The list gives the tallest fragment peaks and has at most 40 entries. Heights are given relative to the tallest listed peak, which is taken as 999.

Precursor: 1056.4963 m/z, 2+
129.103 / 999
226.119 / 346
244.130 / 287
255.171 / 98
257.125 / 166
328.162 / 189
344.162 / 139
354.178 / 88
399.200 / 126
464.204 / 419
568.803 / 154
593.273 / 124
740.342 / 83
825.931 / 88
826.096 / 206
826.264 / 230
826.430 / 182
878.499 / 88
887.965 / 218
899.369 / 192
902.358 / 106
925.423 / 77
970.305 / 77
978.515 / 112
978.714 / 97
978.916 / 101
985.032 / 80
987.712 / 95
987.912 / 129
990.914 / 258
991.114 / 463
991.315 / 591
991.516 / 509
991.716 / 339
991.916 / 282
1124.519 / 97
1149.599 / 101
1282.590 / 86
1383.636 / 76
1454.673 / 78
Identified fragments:
| m/z | ion |
|---|---|
| 257.125 | b3 |
| 328.162 | b4 |
| 399.200 | b5 |
| 593.273 | y5 |
| 740.342 | y6 |
| 925.423 | y8 |
| 1124.519 | y10 |
| 1282.590 | y12 |
| 1383.636 | y13 |
| 1454.673 | y14 |
Candidates:
#1 AANAASTAATSAAQNAFKGNQM(ox) (prob. 0.90)
PTMs: oxidation on M22 | Calculated mass: 2110.9702 Da | Explained intensity: 13% | Bond coverage: 10 of 21 | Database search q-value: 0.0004 | From protein: Secretory carrier-associated membrane protein 1 (Scamp1, Q8K021) | Residues: 317-338 | Species: Mus musculus | Neutral mass: 2110.978 Da

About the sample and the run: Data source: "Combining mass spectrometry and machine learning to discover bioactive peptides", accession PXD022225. Origin (species): Mus musculus. Heat-stabilized tissue extracted with 0.5% acetic acid or 6 M urea, 10 kDa MWCO filtration, C8 StageTips, no reduction/alkylation; nano-LC C18 160 min gradient on Q Exactive/QE HF, top6 HCD DDA. Digestion enzyme: none used. The method of fragmentation was HCD.